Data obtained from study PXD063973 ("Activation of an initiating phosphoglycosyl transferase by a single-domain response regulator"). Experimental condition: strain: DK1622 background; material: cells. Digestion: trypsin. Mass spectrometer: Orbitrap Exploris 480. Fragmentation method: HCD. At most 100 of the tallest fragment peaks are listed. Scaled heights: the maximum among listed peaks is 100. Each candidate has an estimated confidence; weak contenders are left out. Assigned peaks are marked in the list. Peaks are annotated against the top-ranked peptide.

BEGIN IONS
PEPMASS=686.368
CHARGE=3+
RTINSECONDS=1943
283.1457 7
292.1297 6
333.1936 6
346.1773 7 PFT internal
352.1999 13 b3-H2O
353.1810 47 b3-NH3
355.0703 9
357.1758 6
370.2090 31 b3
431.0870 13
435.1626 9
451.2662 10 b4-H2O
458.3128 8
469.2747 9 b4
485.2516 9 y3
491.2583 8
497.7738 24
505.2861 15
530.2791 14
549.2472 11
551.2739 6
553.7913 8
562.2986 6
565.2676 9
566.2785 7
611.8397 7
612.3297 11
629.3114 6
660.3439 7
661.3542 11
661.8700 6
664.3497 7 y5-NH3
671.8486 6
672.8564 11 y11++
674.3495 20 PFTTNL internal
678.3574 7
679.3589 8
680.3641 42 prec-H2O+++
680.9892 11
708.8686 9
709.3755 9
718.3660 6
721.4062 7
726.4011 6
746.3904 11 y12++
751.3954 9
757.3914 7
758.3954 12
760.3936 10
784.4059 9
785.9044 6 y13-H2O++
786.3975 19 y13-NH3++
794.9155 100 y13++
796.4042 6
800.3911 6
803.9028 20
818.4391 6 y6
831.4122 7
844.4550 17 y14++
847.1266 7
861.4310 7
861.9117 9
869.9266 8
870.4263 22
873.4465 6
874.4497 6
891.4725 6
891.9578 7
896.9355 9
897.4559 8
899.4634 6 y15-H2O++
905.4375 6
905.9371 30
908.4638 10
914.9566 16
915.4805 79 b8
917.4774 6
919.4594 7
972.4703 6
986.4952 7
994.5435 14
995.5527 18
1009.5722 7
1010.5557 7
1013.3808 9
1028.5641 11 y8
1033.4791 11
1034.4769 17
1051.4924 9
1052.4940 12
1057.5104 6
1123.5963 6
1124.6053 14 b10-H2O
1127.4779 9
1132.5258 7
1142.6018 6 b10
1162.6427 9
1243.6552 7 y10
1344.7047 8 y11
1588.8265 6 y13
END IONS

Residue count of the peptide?
Residues: 17.

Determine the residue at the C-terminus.
Arginine, written R.

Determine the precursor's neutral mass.
2056.082 Da, where the mass equals 3 times (m/z − 1.00728).

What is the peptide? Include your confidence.
QLQVPFTTNLPHPVYFR (99%)

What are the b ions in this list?
b3, b4, b8 and b10.

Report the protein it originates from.
Transcriptional regulator, AraC family (MXAN_2216, Q1DA86), residues 4 to 20.

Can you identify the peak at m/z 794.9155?
The peak at m/z 794.9155 belongs to y13++, i.e. the last 13 residues (PFTTNLPHPVYFR), charge 2+.